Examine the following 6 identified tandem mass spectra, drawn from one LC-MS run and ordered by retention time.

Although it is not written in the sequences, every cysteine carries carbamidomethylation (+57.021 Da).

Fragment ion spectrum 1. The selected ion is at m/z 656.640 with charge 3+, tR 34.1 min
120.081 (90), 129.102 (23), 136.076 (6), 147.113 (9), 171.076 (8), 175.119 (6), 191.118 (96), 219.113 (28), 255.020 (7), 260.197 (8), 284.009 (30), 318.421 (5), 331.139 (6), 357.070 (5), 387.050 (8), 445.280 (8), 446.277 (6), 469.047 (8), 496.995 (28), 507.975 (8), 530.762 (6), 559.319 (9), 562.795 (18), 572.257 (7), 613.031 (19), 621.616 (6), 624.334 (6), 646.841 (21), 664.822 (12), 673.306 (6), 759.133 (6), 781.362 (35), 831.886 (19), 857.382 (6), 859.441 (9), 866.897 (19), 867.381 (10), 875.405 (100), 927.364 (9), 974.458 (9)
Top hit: AFSTSEQDKDNWNGQLK (0.99)
Modifications: none | Molecular formula: C84H126N24O31 | Explained intensity: 65% | Protein match: Transient receptor potential cation channel subfamily M member 8 (TRPM8, Q7Z2W7) | Neutral mass: 1966.898 Da
Peak identities: 147.11 = y1, 260.20 = y2, 445.28 = y4, 559.32 = y5, 859.44 = y7, 974.46 = y8, 781.36 = y13²⁺, 831.89 = y14²⁺, 875.41 = y15²⁺, 219.11 = b2, 129.10 = y1-H2O, 664.82 = y11-NH3²⁺, 866.90 = y15-NH3²⁺, 191.12 = a2, 120.08 = F immonium

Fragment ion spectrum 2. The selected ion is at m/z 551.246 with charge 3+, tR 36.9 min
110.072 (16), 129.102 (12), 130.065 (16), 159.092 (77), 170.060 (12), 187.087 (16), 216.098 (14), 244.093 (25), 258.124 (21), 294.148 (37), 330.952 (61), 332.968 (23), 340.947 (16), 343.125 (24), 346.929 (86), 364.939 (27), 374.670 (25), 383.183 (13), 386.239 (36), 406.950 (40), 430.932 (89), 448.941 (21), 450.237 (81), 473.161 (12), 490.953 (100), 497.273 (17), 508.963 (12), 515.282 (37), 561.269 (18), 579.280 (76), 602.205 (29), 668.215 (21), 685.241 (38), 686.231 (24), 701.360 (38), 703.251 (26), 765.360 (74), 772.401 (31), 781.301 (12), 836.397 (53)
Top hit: NEDNETLAWEGVM[Oxidation]K (0.99)
Modifications: oxidation on M13 | Molecular formula: C69H106N18O27S | Explained intensity: 57% | Protein match: Transient receptor potential cation channel subfamily M member 8 (TRPM8, Q7Z2W7) | Neutral mass: 1650.716 Da
Peak identities: 294.15 = y2, 450.24 = y4, 579.28 = y5, 765.36 = y6, 383.18 = y6²⁺, 836.40 = y7, 244.09 = b2, 473.16 = b4, 602.21 = b5, 703.25 = b6, 129.10 = y1-H2O, 386.24 = y4-CH4SO, 515.28 = y5-CH4SO, 561.27 = y5-H2O, 701.36 = y6-CH4SO, 374.67 = y6-NH3²⁺, 772.40 = y7-CH4SO, 685.24 = b6-H2O, 686.23 = b6-NH3, 216.10 = a2, 258.12 = int. AW, 159.09 = W immonium

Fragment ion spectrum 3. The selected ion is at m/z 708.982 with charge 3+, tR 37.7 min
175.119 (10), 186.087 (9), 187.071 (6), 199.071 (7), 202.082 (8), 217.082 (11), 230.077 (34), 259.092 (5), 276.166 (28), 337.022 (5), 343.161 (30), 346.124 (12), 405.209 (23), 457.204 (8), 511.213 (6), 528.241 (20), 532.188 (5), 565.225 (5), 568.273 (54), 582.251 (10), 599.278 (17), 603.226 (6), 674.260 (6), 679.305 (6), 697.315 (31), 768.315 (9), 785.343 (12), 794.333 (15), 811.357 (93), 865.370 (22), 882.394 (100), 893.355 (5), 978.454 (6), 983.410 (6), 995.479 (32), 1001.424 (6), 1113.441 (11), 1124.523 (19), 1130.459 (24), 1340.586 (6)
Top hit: NDINAAGESEELANEYETR (0.99)
Modifications: none | Molecular formula: C86H133N25O38 | Explained intensity: 96% | Protein match: Transient receptor potential cation channel subfamily M member 8 (TRPM8, Q7Z2W7) | Neutral mass: 2123.924 Da
Peak identities: 175.12 = y1, 276.17 = y2, 405.21 = y3, 568.27 = y4, 697.32 = y5, 811.36 = y6, 882.39 = y7, 995.48 = y8, 1124.52 = y9, 1340.59 = y11, 230.08 = b2, 343.16 = b3, 457.20 = b4, 528.24 = b5, 599.28 = b6, 785.34 = b8, 1001.42 = b10, 1130.46 = b11, 679.31 = y5-H2O, 794.33 = y6-NH3, 865.37 = y7-NH3, 978.45 = y8-NH3, 511.21 = b5-NH3, 582.25 = b6-NH3, 768.32 = b8-NH3, 983.41 = b10-H2O, 1113.44 = b11-NH3, 202.08 = a2, 186.09 = int. NA, 187.07 = int. GE, 199.07 = int. ES-H2O, 217.08 = int. ES, 259.09 = int. EE, 346.12 = int. ESE

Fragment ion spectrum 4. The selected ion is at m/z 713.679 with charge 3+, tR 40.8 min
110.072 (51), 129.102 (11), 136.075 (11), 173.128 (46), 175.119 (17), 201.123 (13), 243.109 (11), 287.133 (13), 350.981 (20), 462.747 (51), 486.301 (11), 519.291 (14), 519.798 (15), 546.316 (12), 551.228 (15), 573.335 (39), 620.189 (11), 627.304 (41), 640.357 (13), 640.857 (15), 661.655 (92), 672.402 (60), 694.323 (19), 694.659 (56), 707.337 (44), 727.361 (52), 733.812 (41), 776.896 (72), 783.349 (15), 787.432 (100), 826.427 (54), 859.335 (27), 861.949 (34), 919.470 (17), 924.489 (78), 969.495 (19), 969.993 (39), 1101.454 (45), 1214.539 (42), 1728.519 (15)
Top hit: [Acetyl]-NGRDEMDIELHDVSPITR (0.99)
Modifications: acetylation on the N-terminus | Molecular formula: C88H143N27O33S | Explained intensity: 41% | Protein match: Transient receptor potential cation channel subfamily M member 8 (TRPM8, Q7Z2W7) | Neutral mass: 2138.015 Da
Peak identities: 175.12 = y1, 486.30 = y4, 573.34 = y5, 672.40 = y6, 787.43 = y7, 924.49 = y8, 462.75 = y8²⁺, 519.29 = y9²⁺, 640.36 = y11²⁺, 661.66 = y17³⁺, 243.11 = b4²⁺, 110.07 = H immonium, 640.86 = y11²⁺ 13C

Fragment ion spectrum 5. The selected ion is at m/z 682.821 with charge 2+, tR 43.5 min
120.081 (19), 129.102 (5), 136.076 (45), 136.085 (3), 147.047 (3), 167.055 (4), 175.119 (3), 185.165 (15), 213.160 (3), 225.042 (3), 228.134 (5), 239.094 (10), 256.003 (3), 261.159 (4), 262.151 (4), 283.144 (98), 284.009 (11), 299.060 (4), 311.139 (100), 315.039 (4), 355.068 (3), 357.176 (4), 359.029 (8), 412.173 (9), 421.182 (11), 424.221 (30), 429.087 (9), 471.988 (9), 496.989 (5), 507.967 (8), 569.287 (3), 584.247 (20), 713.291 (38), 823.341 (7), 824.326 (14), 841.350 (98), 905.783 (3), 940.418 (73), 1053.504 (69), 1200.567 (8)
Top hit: YFLVQEYCSR (0.85)
Modifications: only the fixed ones | Molecular formula: C62H89N15O18S | Explained intensity: 44% | Protein match: Transient receptor potential cation channel subfamily M member 8 (TRPM8, Q7Z2W7) | Neutral mass: 1363.627 Da
Peak identities: 175.12 = y1, 262.15 = y2, 311.14 = b2, 424.22 = b3, 824.33 = y6-H2O, 283.14 = a2, 185.17 = int. LV-CO, 213.16 = int. LV, 228.13 = int. VQ, 261.16 = int. FL, 357.18 = int. VQE, 120.08 = F immonium, 136.08 = Y immonium

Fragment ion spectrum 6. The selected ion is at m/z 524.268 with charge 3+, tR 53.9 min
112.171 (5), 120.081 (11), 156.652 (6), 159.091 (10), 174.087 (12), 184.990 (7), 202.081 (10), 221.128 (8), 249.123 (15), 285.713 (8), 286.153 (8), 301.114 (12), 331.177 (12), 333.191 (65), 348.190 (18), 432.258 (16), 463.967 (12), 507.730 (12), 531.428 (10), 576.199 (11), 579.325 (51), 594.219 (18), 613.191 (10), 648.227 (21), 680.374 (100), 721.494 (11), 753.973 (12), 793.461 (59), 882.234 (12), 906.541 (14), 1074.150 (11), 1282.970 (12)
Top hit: NSYNDALLTFVWK (0.99)
Modifications: none | Molecular formula: C74H107N17O21 | Explained intensity: 77% | Protein match: Transient receptor potential cation channel subfamily M member 8 (TRPM8, Q7Z2W7) | Neutral mass: 1569.782 Da
Peak identities: 333.19 = y2, 432.26 = y3, 579.33 = y4, 680.37 = y5, 793.46 = y6, 906.54 = y7, 202.08 = b2, 594.22 = b5, 576.20 = b5-H2O, 648.23 = b6-NH3, 174.09 = a2, 221.13 = int. TF-CO, 249.12 = int. TF, 286.15 = int. VW, 301.11 = int. NDA, 348.19 = int. TFV, 120.08 = F immonium, 159.09 = W immonium

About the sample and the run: Sample origin: Homo sapiens. The digest was prepared with trypsin. Fragmentation = HCD.